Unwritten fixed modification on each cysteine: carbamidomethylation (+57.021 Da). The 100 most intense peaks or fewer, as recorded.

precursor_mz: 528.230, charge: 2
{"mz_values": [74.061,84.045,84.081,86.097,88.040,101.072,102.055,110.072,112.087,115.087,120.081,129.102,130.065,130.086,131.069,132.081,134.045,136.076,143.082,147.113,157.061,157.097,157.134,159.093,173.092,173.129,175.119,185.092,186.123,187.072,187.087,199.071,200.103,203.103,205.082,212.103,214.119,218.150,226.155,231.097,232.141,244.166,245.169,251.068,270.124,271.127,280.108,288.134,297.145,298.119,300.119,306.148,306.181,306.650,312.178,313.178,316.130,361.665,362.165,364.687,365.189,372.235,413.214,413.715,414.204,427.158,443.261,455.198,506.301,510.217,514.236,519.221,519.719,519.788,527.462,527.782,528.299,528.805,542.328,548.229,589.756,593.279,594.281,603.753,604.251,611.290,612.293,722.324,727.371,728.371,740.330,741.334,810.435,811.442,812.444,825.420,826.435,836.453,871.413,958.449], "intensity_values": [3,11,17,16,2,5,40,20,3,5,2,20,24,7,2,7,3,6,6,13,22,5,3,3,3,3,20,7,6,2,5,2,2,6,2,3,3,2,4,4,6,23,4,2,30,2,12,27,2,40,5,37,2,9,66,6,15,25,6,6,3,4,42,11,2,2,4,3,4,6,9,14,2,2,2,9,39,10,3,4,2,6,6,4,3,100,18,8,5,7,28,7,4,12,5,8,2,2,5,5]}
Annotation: y1 = 175.119, y2 = 312.178, y4 = 514.236, y5 = 611.290, y5(2+) = 306.148, y6 = 740.330, b2 = 316.130, y5-18 = 593.279, y5-18(2+) = 297.145, y6-18 = 722.324, y6-18(2+) = 361.665, y7-17(2+) = 455.198, b2-18 = 298.119, b3-18 = 427.158, a1 = 102.055, a2 = 288.134, parent-18(2+) = 519.221, int PS-28 = 157.097, int PS = 185.092, int PSD = 300.119, Imm-E-18 = 84.045, Imm-D = 88.040, Imm-H = 110.072, Imm-R-17 = 112.087, Imm-W = 159.093, y5(2+) M+1 = 306.650, y2 M+1 = 313.178, y6-18(2+) M+1 = 362.165, parent-18(2+) M+1 = 519.719, y5 M+1 = 612.293, y6 M+1 = 741.334
Putative peptide: EWEPSDHR, very strong, 99%
Modified residues: none
Intensity explained: 52%
Bonds covered: 5 of 7
Precursor neutral mass: 1054.445 Da

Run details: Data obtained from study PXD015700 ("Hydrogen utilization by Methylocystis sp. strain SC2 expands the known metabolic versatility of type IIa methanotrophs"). Sample source (organism): Methylocystis hydrogenophila. Protein cleavage by trypsin. MS used: Q Exactive.